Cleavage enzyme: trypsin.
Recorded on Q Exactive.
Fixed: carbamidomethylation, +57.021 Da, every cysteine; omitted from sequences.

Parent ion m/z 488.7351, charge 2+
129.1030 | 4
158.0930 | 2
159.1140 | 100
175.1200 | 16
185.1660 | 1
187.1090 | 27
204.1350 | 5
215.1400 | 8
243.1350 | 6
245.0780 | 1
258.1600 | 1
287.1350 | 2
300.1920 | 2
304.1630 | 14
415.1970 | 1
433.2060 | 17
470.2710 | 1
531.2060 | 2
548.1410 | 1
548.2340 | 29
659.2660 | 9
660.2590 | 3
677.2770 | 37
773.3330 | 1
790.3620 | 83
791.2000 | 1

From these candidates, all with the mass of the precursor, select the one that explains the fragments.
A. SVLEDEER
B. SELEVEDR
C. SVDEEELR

The answer is SVLEDEER, option A. How many b and y ions does each candidate match? 8 for A, 1 for B and 3 for C.

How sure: 0.99
Peak labels: {"y1-NH3": 158.0930, "a2": 159.1140, "y1": 175.1200, "b2": 187.1090, "int. LE-CO": 215.1400, "int. LE": 243.1350, "int. ED": 245.0780, "y2-NH3": 287.1350, "b3": 300.1920, "y2": 304.1630, "y3-H2O": 415.1970, "y3": 433.2060, "y4-NH3": 531.2060, "y4": 548.2340, "y5-H2O": 659.2660, "y5": 677.2770, "y6-NH3": 773.3330, "y6": 790.3620}